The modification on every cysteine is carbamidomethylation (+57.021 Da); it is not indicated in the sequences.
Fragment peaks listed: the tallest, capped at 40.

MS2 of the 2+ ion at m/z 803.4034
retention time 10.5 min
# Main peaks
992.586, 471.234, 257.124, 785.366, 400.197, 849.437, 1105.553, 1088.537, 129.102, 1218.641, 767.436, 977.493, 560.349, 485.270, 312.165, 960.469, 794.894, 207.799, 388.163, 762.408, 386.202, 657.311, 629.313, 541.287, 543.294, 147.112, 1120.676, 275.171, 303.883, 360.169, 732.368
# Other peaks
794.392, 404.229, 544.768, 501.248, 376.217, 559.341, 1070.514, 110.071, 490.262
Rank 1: AANMLQQSGSKNTGAK
Estimated confidence: 99%
PTMs: none | Chemical formula: C64H112N22O24S | Theoretical neutral mass: 1604.7941 Da | Intensity explained: 52% | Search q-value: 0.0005 | Protein match: ATP-dependent DNA helicase Q1 (RECQL, P46063) | Location: 627-642 | Taxon: Homo sapiens | Observed mass: 1604.792 Da | Order not shown by the fragments: G9-K11, G14-A15
Assignments:
129.102 → y(1)-H2O
147.112 → y(1)
257.124 → b(3)
275.171 → y(3)
360.169 → a(4)
376.217 → y(4)
388.163 → b(4)
490.262 → y(5)
501.248 → b(5)
544.768 → y(11)-NH3++
629.313 → b(6)
657.311 → b(13)-H2O++
732.368 → y(14)++
762.408 → y(8)
794.392 → precursor-H2O++
794.894 → precursor-NH3++
849.437 → y(9)
960.469 → y(10)-NH3
977.493 → y(10)
1088.537 → y(11)-NH3
1105.553 → y(11)
1218.641 → y(12)

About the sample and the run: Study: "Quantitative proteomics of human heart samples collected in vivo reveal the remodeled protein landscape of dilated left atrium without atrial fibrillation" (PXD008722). The origin of the sample is Homo sapiens. Sample conditions: material: right atrium biopsy; clinical group: mitral valve regurgitation; fraction: 8. Protease used: trypsin. The instrument was Q Exactive, and the fragmentation method was HCD.